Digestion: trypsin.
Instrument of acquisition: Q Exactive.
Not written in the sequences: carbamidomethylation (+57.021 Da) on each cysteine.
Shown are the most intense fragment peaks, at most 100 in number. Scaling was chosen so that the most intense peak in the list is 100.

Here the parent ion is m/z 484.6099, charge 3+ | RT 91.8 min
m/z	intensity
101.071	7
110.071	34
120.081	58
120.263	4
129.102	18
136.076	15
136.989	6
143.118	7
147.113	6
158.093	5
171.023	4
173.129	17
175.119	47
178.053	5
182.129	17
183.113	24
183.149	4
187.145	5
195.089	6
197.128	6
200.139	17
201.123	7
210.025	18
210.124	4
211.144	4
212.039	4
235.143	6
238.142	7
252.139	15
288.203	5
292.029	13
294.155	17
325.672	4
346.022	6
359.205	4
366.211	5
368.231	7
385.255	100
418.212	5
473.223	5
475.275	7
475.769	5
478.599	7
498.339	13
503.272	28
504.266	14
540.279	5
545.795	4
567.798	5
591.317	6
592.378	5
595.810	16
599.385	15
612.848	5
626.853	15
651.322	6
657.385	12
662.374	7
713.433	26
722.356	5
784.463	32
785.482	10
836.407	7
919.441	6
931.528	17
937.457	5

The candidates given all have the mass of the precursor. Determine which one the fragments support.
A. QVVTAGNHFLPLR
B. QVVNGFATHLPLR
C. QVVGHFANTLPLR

C fits best. The counts of b and y ions that match are 6 for A, 6 for B and 10 for C.

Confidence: near certain, 99%
Labelled peaks: 175.119: y1 | 288.203: y2 | 385.255: y3 | 498.339: y4 | 599.385: y5 | 713.433: y6 | 784.463: y7 | 931.528: y8 | 612.848: y11++ | 662.374: y12++ | 158.093: y1-NH3 | 368.231: y3-NH3 | 210.124: b2-H2O | 366.211: b4-H2O | 503.272: b5-H2O | 504.266: b5-NH3 | 252.139: b5-H2O++ | 651.322: b6-NH3 | 325.672: b6-H2O++ | 722.356: b7-NH3 | 836.407: b8-NH3 | 418.212: b8-H2O++ | 937.457: b9-NH3 | 101.071: a1 | 200.139: a2 | 478.599: precursor-H2O+++ | 183.149: internal LP-CO | 195.089: internal GH | 211.144: internal LP | 294.155: internal VGH | 110.071: immonium H | 120.081: immonium F